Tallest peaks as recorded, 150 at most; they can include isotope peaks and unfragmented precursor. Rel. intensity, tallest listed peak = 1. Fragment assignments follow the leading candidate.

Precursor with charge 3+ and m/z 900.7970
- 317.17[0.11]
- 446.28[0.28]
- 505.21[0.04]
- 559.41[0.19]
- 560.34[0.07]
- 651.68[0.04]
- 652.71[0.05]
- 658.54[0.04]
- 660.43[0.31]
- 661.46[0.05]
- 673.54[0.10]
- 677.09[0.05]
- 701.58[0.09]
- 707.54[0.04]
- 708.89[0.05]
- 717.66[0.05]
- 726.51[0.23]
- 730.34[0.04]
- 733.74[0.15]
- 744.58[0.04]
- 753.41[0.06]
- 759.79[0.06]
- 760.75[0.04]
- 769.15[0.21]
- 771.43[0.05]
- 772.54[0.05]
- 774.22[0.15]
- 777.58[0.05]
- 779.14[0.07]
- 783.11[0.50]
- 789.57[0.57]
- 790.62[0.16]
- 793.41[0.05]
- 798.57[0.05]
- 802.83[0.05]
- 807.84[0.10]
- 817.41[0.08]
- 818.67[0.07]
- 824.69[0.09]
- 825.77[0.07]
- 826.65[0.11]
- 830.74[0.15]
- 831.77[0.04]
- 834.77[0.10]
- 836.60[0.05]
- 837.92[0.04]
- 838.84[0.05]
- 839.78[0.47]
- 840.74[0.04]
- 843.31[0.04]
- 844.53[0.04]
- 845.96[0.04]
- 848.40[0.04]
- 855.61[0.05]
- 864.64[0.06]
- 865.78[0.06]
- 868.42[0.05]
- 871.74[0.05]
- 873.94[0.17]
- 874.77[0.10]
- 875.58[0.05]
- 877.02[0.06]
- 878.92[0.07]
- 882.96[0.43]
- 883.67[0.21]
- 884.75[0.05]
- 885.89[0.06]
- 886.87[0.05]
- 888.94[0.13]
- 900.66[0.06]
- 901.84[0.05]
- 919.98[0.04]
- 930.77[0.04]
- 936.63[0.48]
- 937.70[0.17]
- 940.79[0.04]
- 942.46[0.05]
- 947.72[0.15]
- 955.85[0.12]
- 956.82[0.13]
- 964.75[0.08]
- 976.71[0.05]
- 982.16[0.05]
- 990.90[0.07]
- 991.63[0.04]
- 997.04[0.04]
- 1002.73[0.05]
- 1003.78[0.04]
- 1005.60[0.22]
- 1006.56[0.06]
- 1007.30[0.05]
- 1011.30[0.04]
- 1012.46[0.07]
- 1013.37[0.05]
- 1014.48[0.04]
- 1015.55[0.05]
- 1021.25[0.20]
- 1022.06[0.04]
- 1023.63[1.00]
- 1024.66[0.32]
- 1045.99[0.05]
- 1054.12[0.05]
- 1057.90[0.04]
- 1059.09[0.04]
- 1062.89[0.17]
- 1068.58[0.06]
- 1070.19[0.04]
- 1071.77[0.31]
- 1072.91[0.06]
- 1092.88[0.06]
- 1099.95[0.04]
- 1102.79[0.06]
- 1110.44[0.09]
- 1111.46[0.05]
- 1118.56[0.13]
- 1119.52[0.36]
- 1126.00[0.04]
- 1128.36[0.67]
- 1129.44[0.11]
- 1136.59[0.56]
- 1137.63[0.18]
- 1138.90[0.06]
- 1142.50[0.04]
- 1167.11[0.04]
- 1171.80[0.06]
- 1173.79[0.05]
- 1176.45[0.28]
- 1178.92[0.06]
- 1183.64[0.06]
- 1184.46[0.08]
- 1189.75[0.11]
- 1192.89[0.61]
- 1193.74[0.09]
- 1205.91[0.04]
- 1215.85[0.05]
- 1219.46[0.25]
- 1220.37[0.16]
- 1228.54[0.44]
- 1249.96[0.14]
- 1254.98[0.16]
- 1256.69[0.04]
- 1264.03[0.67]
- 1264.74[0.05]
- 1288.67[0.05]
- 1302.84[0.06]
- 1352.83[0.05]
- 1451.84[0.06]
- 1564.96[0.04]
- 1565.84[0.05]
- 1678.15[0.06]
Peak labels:
317.17  y3
446.28  y4
559.41  y5
660.43  y6
661.46  y6 13C
673.54  b6
726.51  b13 2+
774.22  b14-H2O 2+
783.11  b14 2+
789.57  y7
790.62  y7 13C
830.74  b15-H2O 2+
839.78  b15 2+
864.64  y15 2+
873.94  b16-H2O 2+
882.96  b16 2+
936.63  y8
937.70  y8 13C
947.72  b17-H2O 2+
956.82  b17 2+ or y17 2+
1005.60  y9-H2O or y18-H2O 2+
1021.25  b18 2+
1023.63  y9
1024.66  y9 13C
1071.77  b19 2+
1102.79  b10
1128.36  b20 2+
1136.59  y10
1137.63  y10 13C
1173.79  b11
1176.45  y21 2+
1192.89  b21 2+
1219.46  b22-H2O 2+ or y22 2+
1228.54  b22 2+
1264.03  b23 2+
1288.67  b12
1451.84  b13
1564.96  b14
Suggested sequence: VYSPIIDKGEADYIISFETLEAAR
Confidence in the match: near certain, 99%
Modifications: none | Elemental formula: C123H190N28O40 | Monoisotopic mass: 2699.3694 Da | Precursor mass error: -0.1 ppm | Matched intensity: 59% | Backbone bonds with an ion: 17 of 23 | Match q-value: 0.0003 | Measured neutral mass: 2699.369 Da

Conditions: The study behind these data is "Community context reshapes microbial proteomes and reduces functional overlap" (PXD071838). The proteins underwent trypsin digestion. Fragmentation was carried out by CID. Fragment tolerance: 0.5 m/z.